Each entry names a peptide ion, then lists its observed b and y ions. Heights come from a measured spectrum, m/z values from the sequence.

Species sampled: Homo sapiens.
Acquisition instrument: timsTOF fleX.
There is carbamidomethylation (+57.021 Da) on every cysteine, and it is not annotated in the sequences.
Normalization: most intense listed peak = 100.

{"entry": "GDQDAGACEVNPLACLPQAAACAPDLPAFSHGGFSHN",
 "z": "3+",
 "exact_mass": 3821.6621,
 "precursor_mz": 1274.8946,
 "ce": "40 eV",
 "data": [[904.310,19,"b9"],[1003.379,85,"b10"],[1076.487,97,"y21 2+"],[1157.512,100,"y11"]]}

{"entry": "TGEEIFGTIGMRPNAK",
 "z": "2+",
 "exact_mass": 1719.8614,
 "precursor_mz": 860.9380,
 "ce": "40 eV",
 "data": [[835.383,97,"b8"],[886.493,31,"y8"],[948.467,56,"b9"],[987.540,46,"y9"],[1005.489,100,"b10"],[1044.562,83,"y10"],[1191.630,69,"y11"]]}

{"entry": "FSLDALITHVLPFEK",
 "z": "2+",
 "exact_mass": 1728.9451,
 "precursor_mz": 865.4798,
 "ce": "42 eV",
 "data": [[534.256,7,"b5"],[869.488,1,"y7"],[970.536,100,"y8"],[998.531,21,"b9"],[1083.620,8,"y9"],[1097.599,5,"b10"],[1196.704,14,"y10"],[1210.683,8,"b11"]]}

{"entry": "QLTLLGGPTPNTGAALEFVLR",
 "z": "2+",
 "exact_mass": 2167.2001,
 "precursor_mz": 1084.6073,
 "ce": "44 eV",
 "data": [[683.409,46,"b7"],[881.509,100,"b9"],[975.562,44,"y9"],[978.562,37,"b10"],[1076.610,34,"y10"],[1092.605,76,"b11"]]}

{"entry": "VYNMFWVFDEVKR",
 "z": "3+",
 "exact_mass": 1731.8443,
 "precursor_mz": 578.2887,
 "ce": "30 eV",
 "data": [[793.420,84,"y6"],[817.395,92,"y12 2+"],[892.489,100,"y7"],[1078.568,77,"y8"],[1225.636,81,"y9"]]}

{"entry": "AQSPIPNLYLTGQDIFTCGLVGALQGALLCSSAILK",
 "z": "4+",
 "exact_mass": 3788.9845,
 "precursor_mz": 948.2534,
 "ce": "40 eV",
 "data": [[778.413,43,"y7"],[821.452,42,"b8"],[857.500,51,"y17 2+"],[886.011,34,"y18 2+"],[891.497,8,"y8"],[984.515,72,"b9"],[1004.581,100,"y9"],[1016.550,79,"y20 2+"],[1075.618,48,"y10"],[1090.084,43,"y21 2+"],[1097.599,67,"b10"],[1132.639,64,"y11"],[1146.626,49,"y22 2+"]]}

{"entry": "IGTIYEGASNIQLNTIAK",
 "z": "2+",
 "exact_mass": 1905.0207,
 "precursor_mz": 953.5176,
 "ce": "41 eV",
 "data": [[805.409,67,"b8"],[892.441,22,"b9"],[900.551,87,"y8"],[1006.484,87,"b10"],[1014.594,47,"y9"],[1101.626,100,"y10"],[1119.568,75,"b11"],[1229.685,43,"y12"]]}

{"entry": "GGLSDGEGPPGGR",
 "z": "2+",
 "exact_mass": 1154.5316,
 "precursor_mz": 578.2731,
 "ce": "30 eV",
 "data": [[770.332,24,"b9"],[841.380,100,"y9"],[924.406,13,"b11"],[928.412,62,"y10"],[1041.496,33,"y11"]]}

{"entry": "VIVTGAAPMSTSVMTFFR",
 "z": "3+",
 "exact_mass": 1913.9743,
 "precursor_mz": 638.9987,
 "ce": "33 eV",
 "data": [[802.384,100,"y15 2+"],[840.465,22,"b9"],[887.444,20,"y7"],[927.497,100,"b10"],[988.492,60,"y8"],[1075.524,22,"y9"]]}

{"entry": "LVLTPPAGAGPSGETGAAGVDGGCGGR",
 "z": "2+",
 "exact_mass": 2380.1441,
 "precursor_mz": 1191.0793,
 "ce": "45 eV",
 "data": [[820.493,44,"b9"],[834.352,40,"y9"],[877.514,100,"b10"],[905.389,46,"y10"],[976.427,68,"y11"]]}